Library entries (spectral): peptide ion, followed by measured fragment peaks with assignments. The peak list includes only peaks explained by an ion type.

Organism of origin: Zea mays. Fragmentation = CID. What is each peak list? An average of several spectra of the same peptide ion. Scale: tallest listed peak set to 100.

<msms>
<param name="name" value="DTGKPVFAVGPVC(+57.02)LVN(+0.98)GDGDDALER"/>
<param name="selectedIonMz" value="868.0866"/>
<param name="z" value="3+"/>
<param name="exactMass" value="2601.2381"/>
<mz_array>1434.60 1274.57 1168.62 1161.49 1062.42 972.50 947.39 915.48 890.37 862.07 856.92 844.37 828.41 816.41 815.86 775.35 770.90 745.38 721.37 717.80 664.83 637.79 598.31 584.81 581.24 531.71</mz_array>
<intensity_array>7 11 17 35 100 32 32 60 20 11 9 37 18 22 19 26 56 19 56 23 33 11 13 15 21 9</intensity_array>
<ann>"y13" "y12" "b12" "y11" "y10" "b10" "y9" "b9" "y8" "precursor-H2O(3+)" "b17(2+)" "y16(2+)" "b16(2+)" "b8" "y15(2+)" "y7" "b15(2+)" "b7" "b14(2+)" "y13(2+)" "b13(2+)" "y12(2+)" "b6" "b12(2+)" "y11(2+)" "y10(2+)"</ann>
</msms>
Certainty: 0.99

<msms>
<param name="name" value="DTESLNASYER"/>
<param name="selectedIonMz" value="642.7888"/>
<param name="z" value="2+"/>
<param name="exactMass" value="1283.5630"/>
<mz_array>1068.48 1051.46 939.44 922.42 921.43 852.41 835.39 739.33 731.31 722.29 714.28 713.30 660.27 633.78 625.28 554.25 546.23 528.22 518.23 467.22 433.15 415.14 346.12 328.11 199.07</mz_array>
<intensity_array>23 5 71 9 8 38 5 100 7 7 6 6 6 13 43 33 8 10 4 10 13 19 9 9 4</intensity_array>
<ann>"y9" "y9-NH3" "y8" "y8-NH3" "y8-H2O" "y7" "y7-NH3" "y6" "b7" "y6-NH3" "b7-NH3" "b7-H2O" "b6" "precursor-H2O(2+)" "y5" "y4" "b5" "b5-H2O" "a5" "y3" "b4" "b4-H2O" "b3" "b3-H2O" "b2-H2O"</ann>
</msms>
Certainty: 0.99

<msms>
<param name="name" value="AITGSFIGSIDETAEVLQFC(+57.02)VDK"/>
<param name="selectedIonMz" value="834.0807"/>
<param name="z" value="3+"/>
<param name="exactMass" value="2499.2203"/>
<mz_array>1208.59 1137.55 1008.50 947.50 909.44 816.42 796.35 779.33 690.37 668.30 662.37 577.29 559.28 549.30 521.23 361.21 262.13</mz_array>
<intensity_array>14 29 43 13 100 43 82 23 42 64 11 31 29 18 35 23 21</intensity_array>
<ann>"y10" "y9" "y8" "b10" "y7" "b9-H2O" "y6" "y6-NH3" "b7" "y5" "a7" "b6" "b6-H2O" "a6" "y4" "y3" "y2"</ann>
</msms>
Certainty: 0.99